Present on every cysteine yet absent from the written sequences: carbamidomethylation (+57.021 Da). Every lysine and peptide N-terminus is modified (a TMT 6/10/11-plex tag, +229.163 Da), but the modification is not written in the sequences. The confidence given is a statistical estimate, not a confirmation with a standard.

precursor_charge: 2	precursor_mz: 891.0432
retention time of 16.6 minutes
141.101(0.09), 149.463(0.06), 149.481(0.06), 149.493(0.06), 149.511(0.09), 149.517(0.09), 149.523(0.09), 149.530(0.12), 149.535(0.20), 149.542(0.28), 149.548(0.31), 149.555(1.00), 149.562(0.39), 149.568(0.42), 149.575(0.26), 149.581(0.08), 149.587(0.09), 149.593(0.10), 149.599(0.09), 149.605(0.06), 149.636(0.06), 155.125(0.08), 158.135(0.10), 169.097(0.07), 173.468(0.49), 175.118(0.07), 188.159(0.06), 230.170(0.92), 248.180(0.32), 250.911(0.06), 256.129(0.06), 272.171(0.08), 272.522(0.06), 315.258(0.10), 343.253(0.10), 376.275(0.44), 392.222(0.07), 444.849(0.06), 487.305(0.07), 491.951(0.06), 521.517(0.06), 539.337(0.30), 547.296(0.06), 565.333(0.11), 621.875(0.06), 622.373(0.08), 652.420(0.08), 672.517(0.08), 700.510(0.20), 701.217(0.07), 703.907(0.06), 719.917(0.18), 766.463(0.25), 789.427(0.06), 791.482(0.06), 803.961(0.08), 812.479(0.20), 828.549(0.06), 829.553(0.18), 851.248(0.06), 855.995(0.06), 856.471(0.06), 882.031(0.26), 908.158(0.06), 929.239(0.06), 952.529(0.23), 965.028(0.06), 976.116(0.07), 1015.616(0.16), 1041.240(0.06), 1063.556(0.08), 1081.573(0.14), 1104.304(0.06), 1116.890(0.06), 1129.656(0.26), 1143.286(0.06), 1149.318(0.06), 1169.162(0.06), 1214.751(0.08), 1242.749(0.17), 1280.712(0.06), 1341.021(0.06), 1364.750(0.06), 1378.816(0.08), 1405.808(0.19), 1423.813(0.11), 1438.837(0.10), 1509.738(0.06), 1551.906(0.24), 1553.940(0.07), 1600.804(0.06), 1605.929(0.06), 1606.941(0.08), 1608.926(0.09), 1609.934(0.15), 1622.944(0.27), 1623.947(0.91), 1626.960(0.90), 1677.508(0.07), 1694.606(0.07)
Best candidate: LKEGENIYK
Probability correct: 99%
Mods: only the fixed ones | Calculated monoisotopic mass: 1780.0703 Da | Precursor mass error: +0.9 ppm | Explained intensity: 31% | Backbone bonds with an ion: 7 of 8 | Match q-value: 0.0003 | From protein: Prefoldin subunit 6 (CTHT_0018530, G0S2U6) | Position in protein: 43-51 | Taxon: Chaetomium thermophilum | Residues the ladder does not order: G4-E5
Ions assigned:
230.170 cleaved tag
376.275 y1
539.337 y2
1129.656 b6
882.031 precursor-H2O²⁺
766.463 y4
952.529 y6
700.510 b2
1405.808 b8
829.553 b3
719.917 y8²⁺
1242.749 b7
1015.616 b5
1081.573 y7
565.333 b6²⁺
343.253 b1
1438.837 y8
315.258 a1
1214.751 a7
622.373 b7²⁺ iso1
672.517 a2
652.420 y3
1063.556 y7-H2O
621.875 b7²⁺

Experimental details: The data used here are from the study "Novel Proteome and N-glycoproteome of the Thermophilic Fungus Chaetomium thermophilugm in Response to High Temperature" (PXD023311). Derived from Thermochaetoides thermophila. Sample conditions: strain: CGMCC 3.17990; material: mycelium; medium: CCM medium; time: 3 days growth; temperature: 30, 50 and 55 °C mixed in one TMT set; fraction: 6. Proteolytic enzyme: trypsin. The fragmentation method was HCD, and the measurements were made on Q Exactive Plus.